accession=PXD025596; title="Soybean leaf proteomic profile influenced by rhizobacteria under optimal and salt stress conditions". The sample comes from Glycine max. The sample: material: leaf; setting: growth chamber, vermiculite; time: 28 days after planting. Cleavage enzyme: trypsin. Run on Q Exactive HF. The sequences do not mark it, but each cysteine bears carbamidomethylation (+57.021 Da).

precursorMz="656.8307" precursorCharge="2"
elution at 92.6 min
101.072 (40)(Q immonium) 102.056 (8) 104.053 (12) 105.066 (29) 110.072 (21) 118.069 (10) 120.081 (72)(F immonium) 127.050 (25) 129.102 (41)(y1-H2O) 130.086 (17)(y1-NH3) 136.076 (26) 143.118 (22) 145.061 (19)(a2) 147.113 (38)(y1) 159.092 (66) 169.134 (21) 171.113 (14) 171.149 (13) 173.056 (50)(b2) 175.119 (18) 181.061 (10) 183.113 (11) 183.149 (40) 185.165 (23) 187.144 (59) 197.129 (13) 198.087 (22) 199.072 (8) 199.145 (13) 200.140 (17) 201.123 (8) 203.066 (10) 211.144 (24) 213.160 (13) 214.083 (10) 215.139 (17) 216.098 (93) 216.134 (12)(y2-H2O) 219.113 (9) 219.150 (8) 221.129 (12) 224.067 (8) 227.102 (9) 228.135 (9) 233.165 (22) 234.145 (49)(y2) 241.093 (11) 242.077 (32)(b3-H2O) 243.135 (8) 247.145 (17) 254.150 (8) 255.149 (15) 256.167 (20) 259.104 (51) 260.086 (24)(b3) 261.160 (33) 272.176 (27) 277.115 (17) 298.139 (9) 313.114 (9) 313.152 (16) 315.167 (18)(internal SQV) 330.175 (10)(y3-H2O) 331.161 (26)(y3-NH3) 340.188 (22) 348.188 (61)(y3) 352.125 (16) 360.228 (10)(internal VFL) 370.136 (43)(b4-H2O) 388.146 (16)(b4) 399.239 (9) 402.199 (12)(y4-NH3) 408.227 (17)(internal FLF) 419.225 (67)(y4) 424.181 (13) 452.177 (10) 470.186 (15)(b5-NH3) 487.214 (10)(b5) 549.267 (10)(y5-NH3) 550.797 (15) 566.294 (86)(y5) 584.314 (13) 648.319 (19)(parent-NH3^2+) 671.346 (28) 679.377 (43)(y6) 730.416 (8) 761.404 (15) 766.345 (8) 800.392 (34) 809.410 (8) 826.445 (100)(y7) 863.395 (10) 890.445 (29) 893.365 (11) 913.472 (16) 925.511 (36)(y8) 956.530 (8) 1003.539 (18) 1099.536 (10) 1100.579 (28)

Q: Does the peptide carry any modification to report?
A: No, there is none to report.

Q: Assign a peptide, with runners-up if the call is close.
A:
#1 GDSQVFLFANSK 0.99

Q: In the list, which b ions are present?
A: b2, b3, b4 and b5.

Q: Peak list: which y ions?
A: y1, y2, y3, y4, y5, y6, y7 and y8.

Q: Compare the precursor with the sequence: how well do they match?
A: Calculation gives m/z 656.8302, hence an error of +0.7 ppm.

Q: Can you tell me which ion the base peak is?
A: The ion observed at m/z 826.445 is y7. It represents the last 7 residues (FLFANSK), charge 1+.